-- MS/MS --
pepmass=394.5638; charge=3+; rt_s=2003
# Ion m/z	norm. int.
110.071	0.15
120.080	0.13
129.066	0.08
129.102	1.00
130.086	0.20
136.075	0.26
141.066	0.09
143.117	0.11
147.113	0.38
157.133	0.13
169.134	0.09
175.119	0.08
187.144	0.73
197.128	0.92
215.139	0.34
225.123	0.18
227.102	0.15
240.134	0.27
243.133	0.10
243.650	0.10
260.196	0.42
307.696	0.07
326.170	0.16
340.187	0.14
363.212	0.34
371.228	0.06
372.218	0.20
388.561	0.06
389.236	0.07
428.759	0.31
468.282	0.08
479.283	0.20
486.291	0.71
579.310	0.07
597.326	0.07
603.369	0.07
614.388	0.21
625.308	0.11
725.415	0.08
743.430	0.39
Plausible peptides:
#1 [Glu->pyro-Glu]-ELTLEKPELK, probability 75%
Ions assigned:
  147.113 y1
  260.196 y2
  389.236 y3
  486.291 y4
  243.650 y4(2+)
  614.388 y5
  307.696 y5(2+)
  743.430 y6
  372.218 y6(2+)
  428.759 y7(2+)
  479.283 y8(2+)
  225.123 b2
  326.170 b3
  129.102 y1-H2O
  130.086 y1-NH3
  371.228 y3-H2O
  468.282 y4-H2O
  725.415 y6-H2O
  363.212 y6-H2O(2+)
  340.187 b6-NH3(2+)
  197.128 a2
  388.561 precursor-H2O(3+)
  187.144 int LT-CO
  215.139 int LT
  227.102 int PE
  243.133 int LE

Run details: Organisms in this study: Homo sapiens and Mus musculus. Cleavage enzyme: trypsin. Fragmentation = HCD.